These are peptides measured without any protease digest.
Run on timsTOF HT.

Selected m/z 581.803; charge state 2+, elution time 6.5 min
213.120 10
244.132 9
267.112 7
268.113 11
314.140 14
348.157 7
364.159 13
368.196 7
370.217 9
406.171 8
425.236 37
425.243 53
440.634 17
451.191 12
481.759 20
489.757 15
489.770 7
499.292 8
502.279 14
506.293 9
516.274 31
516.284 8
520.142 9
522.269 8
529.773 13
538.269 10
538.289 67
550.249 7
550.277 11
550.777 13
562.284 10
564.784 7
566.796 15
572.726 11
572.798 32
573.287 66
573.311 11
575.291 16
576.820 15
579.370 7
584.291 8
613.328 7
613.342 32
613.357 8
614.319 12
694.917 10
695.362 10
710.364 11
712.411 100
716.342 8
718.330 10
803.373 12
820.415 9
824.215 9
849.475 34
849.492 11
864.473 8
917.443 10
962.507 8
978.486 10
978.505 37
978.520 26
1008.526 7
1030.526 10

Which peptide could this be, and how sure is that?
{"SPEHVNRPIN": "very high, 99%"}

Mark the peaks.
[(314.14, "b3+"), (364.16, "int. PEH"), (370.22, "int. VNR"), (425.24, "y7++"), (451.19, "b4+"), (489.76, "y8++"), (499.29, "y4+"), (529.77, "y9-NH3++"), (538.29, "y9++"), (572.80, "precursor-H2O++"), (573.29, "precursor-NH3++"), (613.34, "y5+"), (712.41, "y6+"), (803.37, "b7-NH3+"), (820.42, "b7+"), (849.48, "y7+"), (917.44, "b8+"), (978.51, "y8+"), (1030.53, "b9+")]